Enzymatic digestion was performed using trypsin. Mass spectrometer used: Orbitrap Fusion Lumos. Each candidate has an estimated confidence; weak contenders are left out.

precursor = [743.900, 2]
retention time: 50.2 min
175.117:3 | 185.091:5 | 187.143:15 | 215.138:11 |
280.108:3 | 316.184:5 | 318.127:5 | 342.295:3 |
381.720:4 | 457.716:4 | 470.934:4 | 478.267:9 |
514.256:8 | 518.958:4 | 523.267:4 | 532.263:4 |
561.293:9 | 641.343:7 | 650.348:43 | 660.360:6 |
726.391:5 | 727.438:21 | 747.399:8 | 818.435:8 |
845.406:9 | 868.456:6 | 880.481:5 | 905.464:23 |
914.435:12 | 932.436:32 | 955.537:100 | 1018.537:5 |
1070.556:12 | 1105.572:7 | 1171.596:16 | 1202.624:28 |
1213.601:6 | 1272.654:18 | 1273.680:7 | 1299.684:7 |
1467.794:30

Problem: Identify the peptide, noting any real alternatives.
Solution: {"TLTTDPMPTQILR": "high"}

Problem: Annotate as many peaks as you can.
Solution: y1 = 175.117, a2 = 187.143, b2 = 215.138, b3 = 316.184, TTD internal = 318.127, y8^2 = 478.267, b5-H2O = 514.256, b5 = 532.263, y6 = 727.438, y8 = 955.537, y9 = 1070.556, y10 = 1171.596, y11 = 1272.654

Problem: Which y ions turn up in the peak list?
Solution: y1, y6, y8, y9, y10 and y11.